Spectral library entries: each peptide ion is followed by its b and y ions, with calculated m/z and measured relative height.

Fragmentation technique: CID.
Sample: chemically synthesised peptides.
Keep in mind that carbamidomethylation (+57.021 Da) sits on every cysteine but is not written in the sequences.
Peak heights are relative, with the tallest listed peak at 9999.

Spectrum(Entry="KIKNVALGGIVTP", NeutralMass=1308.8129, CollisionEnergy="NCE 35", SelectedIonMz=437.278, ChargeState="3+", peak_list=[(217.118, 554, "y2"), (242.186, 94, "b2"), (292.200, 20, "b5(2+)"), (316.187, 23, "y3"), (327.719, 267, "b6(2+)"), (370.281, 100, "b3"), (384.261, 334, "b7(2+)"), (429.271, 21, "y4"), (441.282, 15, "b9(2+)"), (484.324, 52, "b4"), (486.292, 5, "y5"), (497.824, 235, "b10(2+)"), (543.314, 17, "y6"), (547.358, 1570, "b11(2+)"), (583.393, 269, "b5"), (591.366, 36, "y12(2+)"), (597.882, 9999, "b12(2+)"), (654.430, 56, "b6"), (656.398, 20, "y7"), (727.435, 10, "y8"), (767.514, 61, "b7"), (824.535, 5, "b8"), (826.503, 1, "y9"), (881.557, 5, "b9"), (994.641, 4, "b10"), (1068.641, 1, "y11"), (1093.709, 1, "b11")])

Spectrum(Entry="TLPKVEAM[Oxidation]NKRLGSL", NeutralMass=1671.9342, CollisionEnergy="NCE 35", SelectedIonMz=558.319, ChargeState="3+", peak_list=[(215.139, 317, "b2"), (219.134, 14, "y2"), (220.647, 2, "b4(2+)"), (270.181, 2, "b5(2+)"), (273.174, 3, "y5(2+)"), (276.155, 3, "y3"), (312.192, 9, "b3"), (337.221, 13, "y6(2+)"), (370.221, 15, "b7(2+)"), (389.239, 21, "y4"), (394.243, 27, "y7(2+)"), (440.287, 38, "b4"), (443.739, 42, "b8(2+)"), (467.761, 31, "y8(2+)"), (500.760, 45, "b9(2+)"), (503.279, 502, "y9(2+)"), (539.355, 25, "b5"), (545.341, 130, "y5"), (564.808, 2, "b10(2+)"), (567.800, 109, "y10(2+)"), (617.335, 554, "y11(2+)"), (642.858, 28, "b11(2+)"), (668.398, 171, "b6"), (673.436, 76, "y6"), (681.382, 405, "y12(2+)"), (729.909, 9999, "y13(2+)"), (739.435, 41, "b7"), (771.427, 245, "b14(2+)"), (786.451, 54, "y14(2+)"), (787.478, 72, "y7"), (886.470, 10, "b8"), (934.514, 11, "y8"), (1000.513, 2, "b9"), (1005.551, 12, "y9"), (1128.608, 2, "b10"), (1134.594, 4, "y10"), (1233.662, 9, "y11"), (1361.757, 1, "y12")])

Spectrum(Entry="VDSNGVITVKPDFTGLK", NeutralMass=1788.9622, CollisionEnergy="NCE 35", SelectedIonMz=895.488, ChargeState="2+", peak_list=[(260.197, 43, "y2"), (302.135, 97, "b3"), (317.218, 406, "y3"), (416.178, 96, "b4"), (418.266, 360, "y4"), (453.258, 457, "y8(2+)"), (473.199, 545, "b5"), (507.285, 223, "b10(2+)"), (553.316, 418, "y10(2+)"), (565.334, 2863, "y5"), (572.267, 994, "b6"), (609.858, 773, "y11(2+)"), (613.325, 283, "b12(2+)"), (659.392, 451, "y12(2+)"), (680.361, 699, "y6"), (685.352, 626, "b7"), (686.859, 1085, "b13(2+)"), (687.903, 1120, "y13(2+)"), (737.383, 814, "b14(2+)"), (744.925, 1272, "y14(2+)"), (777.414, 9027, "y7"), (786.399, 683, "b8"), (788.441, 7587, "y15(2+)"), (822.436, 805, "b16(2+)"), (845.954, 944, "y16(2+)"), (905.509, 5610, "y8"), (1004.578, 3188, "y9"), (1013.563, 348, "b10"), (1105.625, 9867, "y10"), (1110.615, 396, "b11"), (1218.709, 9999, "y11"), (1225.642, 2237, "b12"), (1317.778, 509, "y12"), (1372.711, 287, "b13"), (1374.799, 606, "y13"), (1473.758, 180, "b14"), (1488.842, 176, "y14"), (1530.780, 158, "b15"), (1575.874, 89, "y15"), (1643.864, 708, "b16")])